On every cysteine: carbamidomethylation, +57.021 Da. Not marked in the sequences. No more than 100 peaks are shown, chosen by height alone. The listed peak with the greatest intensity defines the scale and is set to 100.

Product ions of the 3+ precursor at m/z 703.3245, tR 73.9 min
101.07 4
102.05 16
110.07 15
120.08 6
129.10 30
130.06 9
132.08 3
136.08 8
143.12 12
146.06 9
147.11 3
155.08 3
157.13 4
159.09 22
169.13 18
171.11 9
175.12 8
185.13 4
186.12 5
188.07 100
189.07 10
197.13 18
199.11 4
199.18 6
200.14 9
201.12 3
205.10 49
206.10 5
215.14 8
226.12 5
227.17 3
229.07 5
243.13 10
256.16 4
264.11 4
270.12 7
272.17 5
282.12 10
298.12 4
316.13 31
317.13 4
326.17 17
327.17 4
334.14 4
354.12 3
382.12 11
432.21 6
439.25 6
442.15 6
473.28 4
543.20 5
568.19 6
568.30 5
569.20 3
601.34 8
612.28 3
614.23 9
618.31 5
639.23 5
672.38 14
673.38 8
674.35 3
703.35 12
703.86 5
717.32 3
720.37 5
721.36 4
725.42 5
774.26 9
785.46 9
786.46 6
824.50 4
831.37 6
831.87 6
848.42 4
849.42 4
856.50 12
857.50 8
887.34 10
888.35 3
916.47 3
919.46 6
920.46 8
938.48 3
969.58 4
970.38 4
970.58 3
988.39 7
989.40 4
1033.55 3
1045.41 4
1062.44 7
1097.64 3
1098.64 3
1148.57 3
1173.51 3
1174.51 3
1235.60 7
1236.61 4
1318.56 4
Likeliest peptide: SGHCTACLTGKYPVELEW
Match probability: 99%
Elemental formula: C92H138N24O29S2; Error: +0.7 ppm; Matched intensity: 35%; Bonds covered: 13 of 17; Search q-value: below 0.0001; From protein: Amidophosphoribosyltransferase (PPAT, Q06203); Species: Homo sapiens; Neutral mass: 2106.952 Da
Ion assignments:
205.10 y1
334.14 y2
282.12 b3
442.15 b4
543.20 b5
614.23 b6
774.26 b7
887.34 b8
988.39 b9
1045.41 b10
1173.51 b11
717.32 b13++
831.37 b15++
316.13 y2-H2O
264.11 b3-H2O
970.38 b9-H2O
1318.56 b12-H2O
326.17 int. PVE
439.25 int. PVEL
568.30 int. PVELE
102.05 E immonium
110.07 H immonium
136.08 Y immonium
159.09 W immonium
206.10 y1 13C
317.13 y2-H2O 13C
327.17 int. PVE 13C
831.87 b15++ 13C
888.35 b8 13C
989.40 b9 13C
1174.51 b11 13C

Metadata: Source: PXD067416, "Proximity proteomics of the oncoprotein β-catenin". The sample was sourced from Homo sapiens. Experimental condition: strain: HEK293T; material: cells, streptavidin pull-down of biotinylated proteins; treatment: biotin; dose: 500 µM biotin; time: 3 h biotin labelling; medium: DMEM with 10% fetal bovine serum. Digestion: trypsin. Instrument: LTQ Orbitrap Velos, HCD.